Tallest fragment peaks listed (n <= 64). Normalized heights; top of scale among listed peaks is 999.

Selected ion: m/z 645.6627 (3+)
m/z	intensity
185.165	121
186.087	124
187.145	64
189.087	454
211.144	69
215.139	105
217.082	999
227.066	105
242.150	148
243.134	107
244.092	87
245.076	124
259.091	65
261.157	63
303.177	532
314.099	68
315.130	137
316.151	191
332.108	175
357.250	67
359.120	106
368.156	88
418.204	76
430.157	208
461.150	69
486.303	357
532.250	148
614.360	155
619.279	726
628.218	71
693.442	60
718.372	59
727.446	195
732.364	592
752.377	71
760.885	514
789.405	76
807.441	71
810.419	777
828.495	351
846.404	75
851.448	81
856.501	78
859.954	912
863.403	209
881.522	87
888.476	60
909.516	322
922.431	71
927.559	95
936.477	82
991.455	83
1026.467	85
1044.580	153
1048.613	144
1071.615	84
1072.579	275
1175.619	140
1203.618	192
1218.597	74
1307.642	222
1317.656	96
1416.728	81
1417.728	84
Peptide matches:
* SEVVGRPLAYMLSNDGAR (99%)
Formula: C82H135N25O27S
Calculated mass: 1933.9680 Da
Precursor error: -0.9 ppm
Cleavages seen: 11 of 17
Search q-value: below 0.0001
Protein: Methylenetetrahydrofolate dehydrogenase (mtd, Q8KEH0)
Neutral mass: 1933.966 Da
Labelled peaks:
a2	189.087
internal-PL	211.144
b2	217.082
internal-DGA	244.092
y3	303.177
b3	316.151
y4	418.204
y5	532.250
y6	619.279
y7	732.364
y14-NH3++	752.377
y14++	760.885
y15++	810.419
y16-NH3++	851.448
y16++	859.954
y8	863.403
a9	881.522
b9	909.516
y9	1026.467
a10	1044.580
b10	1072.579
a11	1175.619
b11	1203.618
y12	1307.642

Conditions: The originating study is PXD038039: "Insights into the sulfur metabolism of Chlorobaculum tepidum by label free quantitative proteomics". The sample was obtained from Chlorobaculum tepidum TLS. Recorded for this sample: material: whole cell lysate; time: 40 hours post incubation. The protease used was trypsin. The method of fragmentation was HCD.